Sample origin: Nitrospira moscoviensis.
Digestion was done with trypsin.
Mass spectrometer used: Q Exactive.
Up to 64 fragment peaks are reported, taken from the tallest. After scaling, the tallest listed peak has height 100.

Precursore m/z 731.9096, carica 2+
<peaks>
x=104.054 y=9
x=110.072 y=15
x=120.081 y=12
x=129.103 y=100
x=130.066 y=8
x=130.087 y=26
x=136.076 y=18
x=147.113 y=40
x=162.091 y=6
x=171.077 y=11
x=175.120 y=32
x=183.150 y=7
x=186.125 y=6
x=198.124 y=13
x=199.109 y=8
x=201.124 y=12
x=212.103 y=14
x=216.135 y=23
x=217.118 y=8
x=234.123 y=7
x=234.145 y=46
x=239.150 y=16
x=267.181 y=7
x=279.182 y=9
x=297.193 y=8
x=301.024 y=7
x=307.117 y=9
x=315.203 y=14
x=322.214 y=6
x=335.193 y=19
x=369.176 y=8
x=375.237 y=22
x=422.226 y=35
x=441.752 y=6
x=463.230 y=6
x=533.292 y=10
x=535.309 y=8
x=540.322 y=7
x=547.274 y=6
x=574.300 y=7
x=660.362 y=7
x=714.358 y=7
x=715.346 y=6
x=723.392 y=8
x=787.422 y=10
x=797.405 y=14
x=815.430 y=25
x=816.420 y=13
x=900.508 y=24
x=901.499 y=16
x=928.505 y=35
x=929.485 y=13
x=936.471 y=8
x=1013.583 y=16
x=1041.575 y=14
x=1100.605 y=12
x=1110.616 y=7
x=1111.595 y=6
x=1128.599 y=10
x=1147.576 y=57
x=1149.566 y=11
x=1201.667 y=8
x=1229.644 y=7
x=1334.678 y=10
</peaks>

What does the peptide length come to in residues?
14 residues long.

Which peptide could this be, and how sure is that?
VRNGIGMSILSTSK (confident)

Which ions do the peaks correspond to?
{"147.113": "y1", "234.145": "y2", "335.193": "y3", "422.226": "y4", "535.309": "y5", "540.322": "b5", "815.430": "b8", "928.505": "b9", "1041.575": "b10", "1128.599": "b11", "1229.644": "b12", "129.103": "y1-H2O", "130.087": "y1-NH3", "216.135": "y2-H2O", "217.118": "y2-NH3", "239.150": "b2-NH3", "797.405": "b8-H2O", "1110.616": "b11-H2O", "1111.595": "b11-NH3", "787.422": "a8", "900.508": "a9", "1201.667": "a12", "723.392": "prec-NH3^2+", "104.054": "imm M"}

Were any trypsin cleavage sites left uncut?
It contains 1, located after R2.

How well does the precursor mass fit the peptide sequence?
m/z (calc) = 731.9060; error = +5.0 ppm.

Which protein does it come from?
Small ribosomal subunit protein uS8 (rpsH, A0A0K2G9M0), residues 96 to 109.

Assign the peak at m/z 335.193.
What appears at m/z 335.193 is y3, namely the last 3 residues (TSK), charge 1+.